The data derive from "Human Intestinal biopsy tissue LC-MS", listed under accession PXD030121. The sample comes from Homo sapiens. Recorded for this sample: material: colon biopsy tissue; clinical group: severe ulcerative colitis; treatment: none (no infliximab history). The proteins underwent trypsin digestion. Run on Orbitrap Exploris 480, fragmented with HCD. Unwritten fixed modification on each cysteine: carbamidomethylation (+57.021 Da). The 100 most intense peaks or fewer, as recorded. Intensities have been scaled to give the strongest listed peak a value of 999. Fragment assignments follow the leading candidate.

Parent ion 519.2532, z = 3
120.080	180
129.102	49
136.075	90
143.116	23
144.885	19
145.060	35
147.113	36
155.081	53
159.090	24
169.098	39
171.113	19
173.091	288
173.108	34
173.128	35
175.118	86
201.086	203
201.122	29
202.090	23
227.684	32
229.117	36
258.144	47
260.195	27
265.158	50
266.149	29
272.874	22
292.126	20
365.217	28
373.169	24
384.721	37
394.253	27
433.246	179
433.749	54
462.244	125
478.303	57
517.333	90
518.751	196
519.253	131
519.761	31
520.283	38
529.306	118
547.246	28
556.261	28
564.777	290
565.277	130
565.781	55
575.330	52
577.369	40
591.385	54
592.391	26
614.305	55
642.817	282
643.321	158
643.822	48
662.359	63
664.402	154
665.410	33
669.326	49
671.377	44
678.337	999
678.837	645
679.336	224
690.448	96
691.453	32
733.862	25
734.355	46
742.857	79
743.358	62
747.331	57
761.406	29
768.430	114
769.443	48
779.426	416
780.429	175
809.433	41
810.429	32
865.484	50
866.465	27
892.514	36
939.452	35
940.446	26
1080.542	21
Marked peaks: y1 +R = 175.12, y3 +WT = 462.24, y4 +I = 575.33, y5 +S = 662.36, y6 +F = 809.43, y9++ +PAE(na) = 564.78, y10++ +V = 614.31, y11++ +G = 642.82, y12++ +A = 678.34, y13++ +E = 742.86, b2 +AE = 201.09, b8 = 747.33, y9-NH3++ = 556.26, y12-H2O++ = 669.33, a2 = 173.09, precursor+++ = 519.25, int. PA = 169.10, int. SI-CO = 173.13, int. SI = 201.12, immonium F = 120.08, immonium W = 159.09, b2 iso1 = 202.09, y9++ iso1 = 565.28, y9++ iso2 = 565.78, y11++ iso1 = 643.32, y11++ iso2 = 643.82, y12++ iso1 = 678.84, y12++ iso2 = 679.34, y13++ iso1 = 743.36, y6 iso1 = 810.43
Call: AEAGVPAEFSIWTR with a sodium ion in place of a proton (+21.982 Da) (unlocalised) 90%
From protein: Filamin-A (FLNA, P21333) | Organism: Homo sapiens